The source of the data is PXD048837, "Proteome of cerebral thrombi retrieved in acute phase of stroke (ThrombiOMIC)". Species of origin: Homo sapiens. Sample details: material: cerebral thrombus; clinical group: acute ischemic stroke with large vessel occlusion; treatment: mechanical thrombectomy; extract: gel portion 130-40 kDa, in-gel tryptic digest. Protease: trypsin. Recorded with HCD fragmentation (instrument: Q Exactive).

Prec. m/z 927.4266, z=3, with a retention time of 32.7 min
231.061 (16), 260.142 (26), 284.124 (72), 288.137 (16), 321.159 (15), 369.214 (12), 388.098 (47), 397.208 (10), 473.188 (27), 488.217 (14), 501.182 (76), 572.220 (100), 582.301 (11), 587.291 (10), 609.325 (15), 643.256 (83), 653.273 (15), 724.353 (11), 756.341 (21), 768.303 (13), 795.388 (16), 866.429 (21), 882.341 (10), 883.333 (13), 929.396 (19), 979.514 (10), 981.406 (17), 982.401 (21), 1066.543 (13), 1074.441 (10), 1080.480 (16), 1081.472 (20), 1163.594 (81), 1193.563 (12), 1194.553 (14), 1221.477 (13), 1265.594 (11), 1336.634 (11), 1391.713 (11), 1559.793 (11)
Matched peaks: 609.325 is y5 | 724.353 is y6 | 795.388 is y7 | 866.429 is y8 | 979.514 is y9 | 1066.543 is y10 | 1163.594 is y11 | 582.301 is y11 2+ | 1391.713 is y13 | 1559.793 is y15 | 288.137 is b2 | 488.217 is b4 | 587.291 is b5 | 1074.441 is b9 | 1221.477 is b10 | 260.142 is a2 | 284.124 is int(PAD) | 369.214 is int(PSLA) | 397.208 is int(PADL)
Likeliest peptide: C[+71.0371]IAEVENDEM[+15.9949]PADLPSLAADFVESK
Chance of being right: 99%
PTMs: propionamide on C1 and oxidation on M10
Theoretical neutral mass: 2779.2568 Da
Error: +0.4 ppm
Matched intensity: 40%
Backbone bonds with an ion: 13 of 24
Protein: Albumin (ALB, P02768)
Protein's organism: Homo sapiens
Order not shown by the fragments: C1-I2, A3-E4, E6-E9, P11-A12, D13-L14, F21-K25